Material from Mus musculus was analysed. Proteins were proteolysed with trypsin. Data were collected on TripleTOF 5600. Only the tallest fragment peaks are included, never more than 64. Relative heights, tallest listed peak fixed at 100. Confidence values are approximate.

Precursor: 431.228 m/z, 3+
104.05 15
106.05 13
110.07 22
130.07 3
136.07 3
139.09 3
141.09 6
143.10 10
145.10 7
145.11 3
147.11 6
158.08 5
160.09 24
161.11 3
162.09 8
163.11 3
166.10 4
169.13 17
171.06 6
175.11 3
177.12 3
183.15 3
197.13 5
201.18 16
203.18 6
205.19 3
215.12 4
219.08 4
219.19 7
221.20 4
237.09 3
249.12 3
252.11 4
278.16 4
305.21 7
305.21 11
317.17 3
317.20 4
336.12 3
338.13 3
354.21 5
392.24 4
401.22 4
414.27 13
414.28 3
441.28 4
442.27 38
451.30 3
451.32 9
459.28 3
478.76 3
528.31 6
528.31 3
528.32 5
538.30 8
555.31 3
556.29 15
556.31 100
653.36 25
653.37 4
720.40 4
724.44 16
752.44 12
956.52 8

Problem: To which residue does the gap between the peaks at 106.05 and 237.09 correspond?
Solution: Taking the difference yields 131.04, in agreement with methionine (M), residue mass 131.04.

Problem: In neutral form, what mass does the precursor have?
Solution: 1290.662 Da, i.e. (m/z − 1.00728) × 3.

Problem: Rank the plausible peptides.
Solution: [+304.2054]-HNPVFGVMS 99%

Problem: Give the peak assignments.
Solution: 106.05 y1; 237.09 y2; 442.27 b1; 556.31 b2; 653.37 b3; 752.44 b4; 956.52 b6; 478.76 b6^2+; 219.08 y2-H2O; 538.30 b2-H2O; 414.27 a1; 528.32 a2; 724.44 a4; 169.13 int(PV-CO); 197.13 int(PV); 104.05 M immonium; 110.07 H immonium; 305.21 cleaved tag

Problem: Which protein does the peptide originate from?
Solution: Actin-related protein 3 (Actr3, Q99JY9), residues 410 to 418 (shared; other genes: 1).

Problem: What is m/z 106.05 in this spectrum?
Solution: m/z 106.05 represents y1, namely the last residue (S), charge 1+.